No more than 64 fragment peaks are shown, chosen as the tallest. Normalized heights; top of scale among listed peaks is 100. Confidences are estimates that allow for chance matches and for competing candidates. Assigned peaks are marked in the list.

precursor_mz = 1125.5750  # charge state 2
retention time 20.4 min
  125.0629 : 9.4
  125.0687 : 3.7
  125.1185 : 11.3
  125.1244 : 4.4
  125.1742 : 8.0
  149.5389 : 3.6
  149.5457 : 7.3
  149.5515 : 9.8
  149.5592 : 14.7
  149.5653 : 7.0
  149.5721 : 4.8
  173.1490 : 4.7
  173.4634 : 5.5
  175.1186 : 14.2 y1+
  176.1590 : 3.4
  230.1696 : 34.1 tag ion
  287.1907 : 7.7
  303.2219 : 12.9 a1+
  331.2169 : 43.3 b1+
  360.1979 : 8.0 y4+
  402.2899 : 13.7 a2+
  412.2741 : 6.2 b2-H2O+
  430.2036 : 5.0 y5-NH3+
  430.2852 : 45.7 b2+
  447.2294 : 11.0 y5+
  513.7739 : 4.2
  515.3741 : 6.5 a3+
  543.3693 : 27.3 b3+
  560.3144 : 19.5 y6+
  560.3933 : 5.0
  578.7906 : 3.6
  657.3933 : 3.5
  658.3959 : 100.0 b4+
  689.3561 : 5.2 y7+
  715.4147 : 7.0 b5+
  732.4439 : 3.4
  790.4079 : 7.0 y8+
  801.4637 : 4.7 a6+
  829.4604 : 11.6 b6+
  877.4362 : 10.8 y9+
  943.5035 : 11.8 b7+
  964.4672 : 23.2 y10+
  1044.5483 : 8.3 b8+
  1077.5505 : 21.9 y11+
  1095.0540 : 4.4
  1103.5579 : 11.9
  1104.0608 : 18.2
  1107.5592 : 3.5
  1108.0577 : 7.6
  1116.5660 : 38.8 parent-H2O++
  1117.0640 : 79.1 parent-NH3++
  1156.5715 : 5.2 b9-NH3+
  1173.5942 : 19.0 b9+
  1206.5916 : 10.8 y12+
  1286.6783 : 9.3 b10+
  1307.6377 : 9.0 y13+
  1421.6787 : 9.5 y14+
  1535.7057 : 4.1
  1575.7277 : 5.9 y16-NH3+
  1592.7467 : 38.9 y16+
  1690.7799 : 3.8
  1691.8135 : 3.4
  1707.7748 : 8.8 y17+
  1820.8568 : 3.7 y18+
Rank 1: (+229.16)-TVLDGNNTELSSTELSGGAR
Assignment confidence: 99%
Other possibilities: n/a
Molecular formula: C89[13C]4H157N26[15N]O37
Theoretical neutral mass: 2249.1338 Da
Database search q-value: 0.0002
Taxon: Chaetomium thermophilum
Neutral mass: 2249.135 Da

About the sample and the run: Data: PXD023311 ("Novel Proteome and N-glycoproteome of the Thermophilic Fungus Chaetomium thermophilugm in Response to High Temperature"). Sample organism: Thermochaetoides thermophila. Sample conditions: strain: CGMCC 3.17990; material: mycelium; medium: CCM medium; time: 3 days growth; temperature: 30, 50 and 55 °C mixed in one TMT set; fraction: 9. The peptides result from digestion with trypsin. Tandem mass spectra were obtained on Q Exactive Plus by means of HCD fragmentation.